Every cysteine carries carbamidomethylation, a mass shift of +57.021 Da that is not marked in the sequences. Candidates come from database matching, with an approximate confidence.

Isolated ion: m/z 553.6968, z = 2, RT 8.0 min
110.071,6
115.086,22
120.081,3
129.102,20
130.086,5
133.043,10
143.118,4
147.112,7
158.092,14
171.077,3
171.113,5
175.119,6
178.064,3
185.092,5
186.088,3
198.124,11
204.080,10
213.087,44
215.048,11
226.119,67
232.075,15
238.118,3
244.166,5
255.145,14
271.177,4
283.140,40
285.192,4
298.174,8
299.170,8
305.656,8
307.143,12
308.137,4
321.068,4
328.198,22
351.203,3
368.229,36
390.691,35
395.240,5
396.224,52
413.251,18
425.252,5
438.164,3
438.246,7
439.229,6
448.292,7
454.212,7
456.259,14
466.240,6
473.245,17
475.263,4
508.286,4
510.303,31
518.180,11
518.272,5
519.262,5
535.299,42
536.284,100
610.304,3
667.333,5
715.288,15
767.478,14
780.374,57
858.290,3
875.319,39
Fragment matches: {"imm(F)": 120.08, "y(1)-H2O": 129.10, "y(1)-NH3": 130.09, "imm(C(cam))": 133.04, "y(1)": 147.11, "a(2)": 204.08, "b(2)": 232.08, "y(2)": 307.14, "y(6) 2+": 438.16, "y(3)": 454.21, "y(7) 2+": 518.18, "y(5)": 715.29, "y(6)-NH3": 858.29, "y(6)": 875.32}
Plausible peptides:
1. ACCCTFCK - highly likely, 90%
PTMs: only the fixed ones
Monoisotopic mass: 1105.3813 Da
Bond coverage: 6 of 7

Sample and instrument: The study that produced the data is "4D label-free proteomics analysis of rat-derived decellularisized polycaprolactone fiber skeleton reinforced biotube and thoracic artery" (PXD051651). Organism: Rattus norvegicus. Sample details: material: decellularized polycaprolactone fiber reinforced biotube. Enzyme used for proteolysis: trypsin. Instrument used: Orbitrap Fusion. Fragmentation used: HCD.